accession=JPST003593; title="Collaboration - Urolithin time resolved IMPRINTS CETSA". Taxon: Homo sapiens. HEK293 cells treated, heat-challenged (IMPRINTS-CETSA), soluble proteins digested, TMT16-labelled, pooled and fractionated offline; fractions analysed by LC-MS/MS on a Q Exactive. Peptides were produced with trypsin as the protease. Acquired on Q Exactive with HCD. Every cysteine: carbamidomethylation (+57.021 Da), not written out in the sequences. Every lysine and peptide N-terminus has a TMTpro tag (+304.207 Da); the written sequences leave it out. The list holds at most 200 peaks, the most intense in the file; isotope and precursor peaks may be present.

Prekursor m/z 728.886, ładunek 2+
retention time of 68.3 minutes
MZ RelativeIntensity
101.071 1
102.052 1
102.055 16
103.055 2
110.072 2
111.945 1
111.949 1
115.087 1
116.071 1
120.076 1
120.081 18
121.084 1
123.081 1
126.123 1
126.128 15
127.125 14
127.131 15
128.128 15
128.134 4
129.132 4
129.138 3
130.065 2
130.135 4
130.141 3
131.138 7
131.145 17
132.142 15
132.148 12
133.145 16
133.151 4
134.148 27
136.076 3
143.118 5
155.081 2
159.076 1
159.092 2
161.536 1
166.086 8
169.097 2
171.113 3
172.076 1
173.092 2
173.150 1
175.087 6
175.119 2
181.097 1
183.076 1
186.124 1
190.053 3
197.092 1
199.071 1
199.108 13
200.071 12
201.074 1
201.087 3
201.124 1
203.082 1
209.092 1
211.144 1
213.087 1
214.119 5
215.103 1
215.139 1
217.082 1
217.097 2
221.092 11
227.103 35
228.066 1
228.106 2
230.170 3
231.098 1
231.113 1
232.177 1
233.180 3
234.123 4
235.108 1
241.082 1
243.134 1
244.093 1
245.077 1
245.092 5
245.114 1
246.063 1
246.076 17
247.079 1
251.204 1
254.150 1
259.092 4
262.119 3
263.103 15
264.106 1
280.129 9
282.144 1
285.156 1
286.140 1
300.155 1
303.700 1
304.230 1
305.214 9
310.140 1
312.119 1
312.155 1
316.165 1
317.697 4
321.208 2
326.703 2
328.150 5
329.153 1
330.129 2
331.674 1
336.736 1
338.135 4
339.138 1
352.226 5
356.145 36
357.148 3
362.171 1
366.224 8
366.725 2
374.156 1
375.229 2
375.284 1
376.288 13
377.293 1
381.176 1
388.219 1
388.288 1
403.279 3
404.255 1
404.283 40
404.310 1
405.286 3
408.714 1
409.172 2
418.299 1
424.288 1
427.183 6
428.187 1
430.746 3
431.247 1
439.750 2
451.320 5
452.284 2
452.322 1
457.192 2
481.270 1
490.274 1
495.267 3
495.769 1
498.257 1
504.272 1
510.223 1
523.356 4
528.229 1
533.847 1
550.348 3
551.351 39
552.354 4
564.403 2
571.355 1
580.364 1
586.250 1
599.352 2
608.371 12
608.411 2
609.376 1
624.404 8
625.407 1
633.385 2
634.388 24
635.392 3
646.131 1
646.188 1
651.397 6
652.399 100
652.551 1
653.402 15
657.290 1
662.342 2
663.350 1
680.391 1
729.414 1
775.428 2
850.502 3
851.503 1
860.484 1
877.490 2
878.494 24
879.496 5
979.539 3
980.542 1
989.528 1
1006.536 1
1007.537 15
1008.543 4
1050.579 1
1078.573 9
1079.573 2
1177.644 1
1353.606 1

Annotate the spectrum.
102.06 imm. E, 120.08 imm. F, 121.08 imm. F M+1, 126.12 reporter, 126.13 reporter, 127.13 reporter, 127.13 reporter, 128.13 reporter, 128.13 reporter, 129.13 reporter, 129.14 reporter, 130.14 reporter, 130.14 reporter, 131.14 reporter, 131.15 reporter, 132.14 reporter, 132.15 reporter, 133.15 reporter, 133.15 reporter, 134.15 reporter, 143.12 internal-AV-CO, 166.09 y1, 171.11 internal-AV, 173.09 internal-EA-CO, 181.10 internal-TP-H2O, 183.08 internal-EA-H2O, 186.12 internal-VN-CO, 199.11 internal-TP, 201.09 internal-EA, 209.09 internal-PE-H2O, 214.12 internal-VN, 227.10 internal-PE, 228.11 internal-PE M+1, 231.10 internal-EE-CO, 241.08 internal-EE-H2O, 259.09 internal-EE, 262.12 y2-H2O, 263.10 y2-NH3, 264.11 y2-NH3 M+1, 280.13 y2, 282.14 internal-EAV-H2O, 285.16 internal-AVN, 300.16 internal-EAV, 305.21 whole tag, 310.14 internal-TPE-H2O, 312.12 internal-EEA-H2O, 328.15 internal-TPE, 329.15 internal-TPE M+1, 330.13 internal-EEA, 338.14 internal-PEE-H2O, 339.14 internal-PEE-H2O M+1, 356.15 internal-PEE, 357.15 internal-PEE M+1, 362.17 y3-NH3, 376.29 a1, 377.29 a1 M+1, 404.28 b1, 405.29 b1 M+1, 427.18 internal-PEEA, 428.19 internal-PEEA M+1, 457.19 internal-TPEE, 523.36 a2, 551.35 b2, 552.35 b2 M+1, 624.40 a3, 625.41 a3 M+1, 634.39 b3-H2O, 635.39 b3-H2O M+1, 652.40 b3, 653.40 b3 M+1, 850.50 a5, 851.50 a5 M+1, 860.48 b5-H2O, 878.49 b5, 879.50 b5 M+1, 979.54 a6, 980.54 a6 M+1, 989.53 b6-H2O, 1007.54 b6, 1008.54 b6 M+1, 1050.58 a7, 1078.57 b7, 1079.57 b7 M+1, 1177.64 b8

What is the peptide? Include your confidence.
VFTPEEAVNF (99%)

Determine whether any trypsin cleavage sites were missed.
It has none.

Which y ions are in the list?
y1 and y2.

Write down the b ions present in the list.
b1, b2, b3, b5, b6, b7 and b8.